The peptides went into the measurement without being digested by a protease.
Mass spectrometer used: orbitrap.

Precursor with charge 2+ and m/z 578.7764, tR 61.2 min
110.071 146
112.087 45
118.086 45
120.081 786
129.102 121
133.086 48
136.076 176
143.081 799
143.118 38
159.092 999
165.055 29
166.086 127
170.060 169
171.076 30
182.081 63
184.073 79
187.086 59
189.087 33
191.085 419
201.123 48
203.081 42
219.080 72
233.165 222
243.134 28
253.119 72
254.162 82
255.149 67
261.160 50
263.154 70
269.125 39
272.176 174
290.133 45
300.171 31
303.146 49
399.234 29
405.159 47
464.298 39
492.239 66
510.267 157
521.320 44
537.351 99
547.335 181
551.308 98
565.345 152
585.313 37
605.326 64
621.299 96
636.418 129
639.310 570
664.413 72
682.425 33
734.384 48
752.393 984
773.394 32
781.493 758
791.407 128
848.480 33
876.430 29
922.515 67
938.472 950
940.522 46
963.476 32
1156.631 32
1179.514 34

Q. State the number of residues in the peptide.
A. 9 residues long.

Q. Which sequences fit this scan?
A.
- SMWIERTSF | 0.99

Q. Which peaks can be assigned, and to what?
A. 166.086: y_1; 253.119: y_2; 510.267: y_4; 639.310: y_5; 752.393: y_6; 938.472: y_7; 219.080: b_2; 405.159: b_3; 621.299: y_5-H2O; 734.384: y_6-H2O; 191.085: a_2; 171.076: internal-TS-H2O; 189.087: internal-TS; 243.134: internal-IE; 272.176: internal-WI-CO; 300.171: internal-WI; 399.234: internal-IER; 585.313: internal-WIER; 112.087: immonium R-NH3; 120.081: immonium F; 159.092: immonium W

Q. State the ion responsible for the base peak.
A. Peak at m/z 159.092, assigned immonium W: the immonium ion of tryptophan.

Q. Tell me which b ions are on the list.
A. b2 and b3.

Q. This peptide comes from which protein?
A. Dedicator of cytokinesis protein 2 (DOCK2, Q92608), residues 1461 to 1469.